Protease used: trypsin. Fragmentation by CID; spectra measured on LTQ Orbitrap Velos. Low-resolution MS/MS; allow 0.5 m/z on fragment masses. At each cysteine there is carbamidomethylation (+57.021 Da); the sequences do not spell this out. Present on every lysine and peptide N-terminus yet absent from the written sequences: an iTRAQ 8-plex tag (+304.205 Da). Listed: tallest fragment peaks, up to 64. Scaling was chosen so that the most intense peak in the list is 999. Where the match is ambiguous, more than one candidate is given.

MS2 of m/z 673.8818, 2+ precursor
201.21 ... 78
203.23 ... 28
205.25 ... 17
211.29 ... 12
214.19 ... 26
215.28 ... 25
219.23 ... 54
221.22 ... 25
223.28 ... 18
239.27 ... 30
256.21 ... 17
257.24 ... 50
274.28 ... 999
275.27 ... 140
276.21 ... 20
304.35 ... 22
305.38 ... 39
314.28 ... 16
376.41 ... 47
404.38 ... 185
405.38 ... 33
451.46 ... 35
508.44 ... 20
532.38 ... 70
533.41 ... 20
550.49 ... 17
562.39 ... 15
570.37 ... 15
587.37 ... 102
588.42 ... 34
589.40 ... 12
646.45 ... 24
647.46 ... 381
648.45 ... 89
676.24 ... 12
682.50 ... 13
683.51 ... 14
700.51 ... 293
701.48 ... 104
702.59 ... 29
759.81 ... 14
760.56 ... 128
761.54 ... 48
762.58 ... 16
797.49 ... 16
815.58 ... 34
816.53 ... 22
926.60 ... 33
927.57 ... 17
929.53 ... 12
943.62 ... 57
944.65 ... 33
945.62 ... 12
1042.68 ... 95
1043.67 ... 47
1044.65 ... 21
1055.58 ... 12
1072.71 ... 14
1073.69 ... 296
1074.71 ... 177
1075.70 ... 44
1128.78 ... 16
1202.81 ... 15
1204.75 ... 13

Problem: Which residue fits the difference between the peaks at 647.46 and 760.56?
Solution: The distance between the peaks is 113.10, which fits the residue mass of leucine or isoleucine (L/I), 113.08.

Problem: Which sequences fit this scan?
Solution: VQDLPTDVR - 99%

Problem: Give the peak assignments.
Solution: y2 (274.28), b3 (647.46), b7 (1073.69), y6 (700.51), b1 (404.38), b7+i (1074.71), b4 (760.56), y6+i (701.48), y5 (587.37), b3+i (648.45), b2 (532.38), y8 (943.62), y2-NH3 (257.24), b4+i (761.54), a1 (376.41), y7 (815.58), y5+i (588.42), y8+i (944.65), y8-NH3 (926.60), b1+i (405.38), y7+i (816.53), b2+i (533.41), y8-NH3+i (927.57)

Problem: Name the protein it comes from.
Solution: Peroxisomal ATPase PEX6 (Pex6, P54777, Rattus norvegicus), residues 576 to 584.

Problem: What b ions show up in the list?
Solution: b1, b2, b3, b4 and b7.

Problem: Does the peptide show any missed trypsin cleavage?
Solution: The peptide contains none.

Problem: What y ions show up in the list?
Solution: y2, y5, y6, y7 and y8.